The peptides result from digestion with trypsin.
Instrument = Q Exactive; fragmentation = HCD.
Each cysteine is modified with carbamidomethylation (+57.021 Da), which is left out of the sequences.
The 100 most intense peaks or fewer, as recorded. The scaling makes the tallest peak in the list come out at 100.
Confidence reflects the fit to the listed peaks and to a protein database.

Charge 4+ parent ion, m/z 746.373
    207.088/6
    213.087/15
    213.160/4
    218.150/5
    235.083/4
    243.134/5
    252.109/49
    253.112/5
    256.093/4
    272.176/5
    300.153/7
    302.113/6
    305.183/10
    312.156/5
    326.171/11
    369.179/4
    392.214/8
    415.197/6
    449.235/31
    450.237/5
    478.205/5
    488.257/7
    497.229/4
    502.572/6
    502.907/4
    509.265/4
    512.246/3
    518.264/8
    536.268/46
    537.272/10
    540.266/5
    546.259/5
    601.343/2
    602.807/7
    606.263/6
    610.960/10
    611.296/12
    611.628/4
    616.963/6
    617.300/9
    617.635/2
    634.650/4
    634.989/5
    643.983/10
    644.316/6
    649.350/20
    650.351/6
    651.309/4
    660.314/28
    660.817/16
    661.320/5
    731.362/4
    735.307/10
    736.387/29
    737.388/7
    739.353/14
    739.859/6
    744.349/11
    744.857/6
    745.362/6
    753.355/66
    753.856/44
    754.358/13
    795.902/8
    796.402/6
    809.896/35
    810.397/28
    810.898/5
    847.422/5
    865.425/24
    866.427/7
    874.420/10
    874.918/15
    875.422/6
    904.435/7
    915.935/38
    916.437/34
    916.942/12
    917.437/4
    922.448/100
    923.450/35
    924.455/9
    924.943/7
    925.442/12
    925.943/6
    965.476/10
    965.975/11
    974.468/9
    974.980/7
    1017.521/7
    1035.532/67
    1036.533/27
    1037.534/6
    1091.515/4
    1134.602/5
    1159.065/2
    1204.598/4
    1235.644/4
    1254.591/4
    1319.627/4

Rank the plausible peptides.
{"HNPEQEKEVLDWIETVIGESLSGSSAK": "near certain"}

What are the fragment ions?
int. VL (213.160) | y2 (218.150) | b2-NH3 (235.083) | int. IE (243.134) | b2 (252.109) | b2 isotope (253.112) | int. IGE (300.153) | int. DW (302.113) | y3 (305.183) | y4 (392.214) | int. LDW (415.197) | y5 (449.235) | y5 isotope (450.237) | b4 (478.205) | b12(3+) (502.572) | b12(3+) isotope (502.907) | y11-H2O(2+) (509.265) | y11(2+) (518.264) | y6 (536.268) | y6 isotope (537.272) | b13(3+) (540.266) | b9(2+) (546.259) | b10(2+) (602.807) | b5 (606.263) | b15(3+) (616.963) | b15(3+) isotope (617.300) | b15(3+) 2nd isotope (617.635) | y7 (649.350) | y7 isotope (650.351) | b11-H2O(2+) (651.309) | b11(2+) (660.314) | b11(2+) isotope (660.817) | b11(2+) 2nd isotope (661.320) | b6 (735.307) | y8 (736.387) | y8 isotope (737.388) | b12-H2O(2+) (744.349) | b12-H2O(2+) isotope (744.857) | b12-H2O(2+) 2nd isotope (745.362) | b12(2+) (753.355) | b12(2+) isotope (753.856) | b12(2+) 2nd isotope (754.358) | b13(2+) (809.896) | b13(2+) isotope (810.397) | b13(2+) 2nd isotope (810.898) | y9-H2O (847.422) | y9 (865.425) | y9 isotope (866.427) | b14(2+) (874.420) | b14(2+) isotope (874.918) | b14(2+) 2nd isotope (875.422) | y10-H2O (904.435) | b15-H2O(2+) (915.935) | b15-H2O(2+) isotope (916.437) | b15-H2O(2+) 2nd isotope (916.942) | b15-H2O(2+) 3rd isotope (917.437) | y10 (922.448) | y10 isotope (923.450) | y10 2nd isotope (924.455) | b15(2+) (924.943) | b15(2+) isotope (925.442) | b15(2+) 2nd isotope (925.943) | b16-H2O(2+) (965.476) | b16-H2O(2+) isotope (965.975) | b16(2+) (974.468) | y11-H2O (1017.521) | y11 (1035.532) | y11 isotope (1036.533) | y11 2nd isotope (1037.534) | b9 (1091.515) | y12 (1134.602) | b10 (1204.598) | y13 (1235.644) | b11 (1319.627)

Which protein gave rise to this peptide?
Calponin-homology (CH) domain-containing protein (TRIADDRAFT_25453, B3RX68, Trichoplax adhaerens), residues 22 to 48.